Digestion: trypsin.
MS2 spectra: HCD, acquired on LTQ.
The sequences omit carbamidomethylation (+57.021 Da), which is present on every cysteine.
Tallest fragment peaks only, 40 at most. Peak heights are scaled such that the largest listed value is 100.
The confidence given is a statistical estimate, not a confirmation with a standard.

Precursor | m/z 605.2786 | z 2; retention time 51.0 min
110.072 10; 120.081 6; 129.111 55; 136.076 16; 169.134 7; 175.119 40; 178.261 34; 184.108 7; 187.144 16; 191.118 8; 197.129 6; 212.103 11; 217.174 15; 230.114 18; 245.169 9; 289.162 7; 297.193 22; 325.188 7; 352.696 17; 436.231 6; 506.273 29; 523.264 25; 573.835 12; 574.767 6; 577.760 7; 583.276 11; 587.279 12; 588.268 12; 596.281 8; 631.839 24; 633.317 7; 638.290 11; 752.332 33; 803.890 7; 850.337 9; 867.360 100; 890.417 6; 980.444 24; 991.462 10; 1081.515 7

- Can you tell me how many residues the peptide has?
  The peptide is 11 residues long.

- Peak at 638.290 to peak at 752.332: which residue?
  Peak-to-peak difference 114.042; matches asparagine (N), residue mass 114.043.

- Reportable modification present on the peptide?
  Modifications to report: none.

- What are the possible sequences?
  AGTIDNDSFNR (0.99)

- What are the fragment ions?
  120.081 [imm F], 175.119 [y(1)], 212.103 [b(3)-H2O], 230.114 [b(3)], 289.162 [y(2)], 325.188 [b(4)-H2O], 436.231 [y(3)], 523.264 [y(4)], 638.290 [y(5)], 752.332 [y(6)], 850.337 [y(7)-NH3], 867.360 [y(7)], 980.444 [y(8)]

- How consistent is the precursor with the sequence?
  The computed m/z is 605.2784; the error is therefore +0.4 ppm.